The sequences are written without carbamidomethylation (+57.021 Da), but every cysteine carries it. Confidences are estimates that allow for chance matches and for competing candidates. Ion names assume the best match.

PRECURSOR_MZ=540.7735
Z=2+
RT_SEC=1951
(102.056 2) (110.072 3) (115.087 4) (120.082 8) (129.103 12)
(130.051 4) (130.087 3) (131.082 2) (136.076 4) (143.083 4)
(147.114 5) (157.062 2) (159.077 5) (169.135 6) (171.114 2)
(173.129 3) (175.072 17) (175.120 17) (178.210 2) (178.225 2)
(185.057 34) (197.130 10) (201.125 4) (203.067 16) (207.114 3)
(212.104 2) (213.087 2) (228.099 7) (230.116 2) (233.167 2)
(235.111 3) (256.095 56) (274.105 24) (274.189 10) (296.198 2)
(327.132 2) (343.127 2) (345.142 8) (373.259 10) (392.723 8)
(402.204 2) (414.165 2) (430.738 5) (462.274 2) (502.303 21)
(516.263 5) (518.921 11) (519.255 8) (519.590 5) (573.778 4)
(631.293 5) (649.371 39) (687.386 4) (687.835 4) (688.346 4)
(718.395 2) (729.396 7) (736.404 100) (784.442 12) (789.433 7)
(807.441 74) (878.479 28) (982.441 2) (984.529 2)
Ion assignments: y_1 175.12, y_2 274.19, y_3 373.26, y_4 502.30, y_5 649.37, y_6 736.40, y_7 807.44, y_8 878.48, b_2 203.07, b_3 274.11, b_4 345.14, y_6-18 718.40, y_7-18 789.43, y_8-18^2+ 430.74, b_2-18 185.06, b_3-18 256.10, b_4-18 327.13, b_5-18 414.17, a_2 175.07, internal AA-28 115.09, internal SA-28 131.08, internal AA 143.08, internal SA 159.08, internal SF-28 207.11, internal SAA-18 212.10, internal SAA 230.12, internal SF 235.11, immonium E 102.06, immonium F 120.08
Candidate sequences:
- DSAASFEVVR (confidence 0.99)
Formula: C46H73N13O17 | Calculated monoisotopic mass: 1079.5247 Da | Mass error: +7.1 ppm | Bonds covered: 8 of 9 | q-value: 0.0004 | Stretches of unproven order: D1-S2

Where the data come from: Experimental condition: run type: standard; material: synthetic tryptic peptide pool. Peptides were fragmented with HCD and the spectra were recorded on Orbitrap Fusion ETD. No biological sample was used; the peptides were synthesised.